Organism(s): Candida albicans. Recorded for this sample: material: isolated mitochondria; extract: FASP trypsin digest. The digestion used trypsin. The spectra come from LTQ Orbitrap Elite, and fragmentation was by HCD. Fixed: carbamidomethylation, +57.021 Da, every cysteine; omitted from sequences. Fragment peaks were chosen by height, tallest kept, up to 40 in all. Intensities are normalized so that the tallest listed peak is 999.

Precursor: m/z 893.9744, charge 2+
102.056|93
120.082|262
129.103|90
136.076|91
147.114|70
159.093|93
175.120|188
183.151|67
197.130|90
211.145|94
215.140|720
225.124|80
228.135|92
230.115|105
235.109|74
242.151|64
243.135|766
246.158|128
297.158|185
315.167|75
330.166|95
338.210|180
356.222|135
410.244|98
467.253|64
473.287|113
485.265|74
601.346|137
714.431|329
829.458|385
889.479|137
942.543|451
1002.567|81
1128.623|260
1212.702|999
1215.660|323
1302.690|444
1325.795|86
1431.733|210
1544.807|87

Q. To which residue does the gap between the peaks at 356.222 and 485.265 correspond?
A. The difference is 129.043, which corresponds to glutamate (E), residue mass 129.043.

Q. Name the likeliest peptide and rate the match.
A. EILESSWLDLQNIAR
Confidence: almost certain, 99%

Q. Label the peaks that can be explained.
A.
- 175.120: y1
- 246.158: y2
- 473.287: y4
- 601.346: y5
- 714.431: y6
- 829.458: y7
- 942.543: y8
- 1128.623: y9
- 1215.660: y10
- 1302.690: y11
- 1431.733: y12
- 1544.807: y13
- 243.135: b2
- 356.222: b3
- 485.265: b4
- 225.124: b2-H2O
- 338.210: b3-H2O
- 467.253: b4-H2O
- 102.056: a1
- 215.140: a2
- 228.135: int(NI)
- 242.151: int(LQ)
- 330.166: int(LES)
- 159.093: immonium W
Looks chimeric with: FSVGALPLINEATVISR (2+, m/z 894.01): b2 235.109, y8 889.479, y9 1002.567, y11 1212.702, y12 1325.795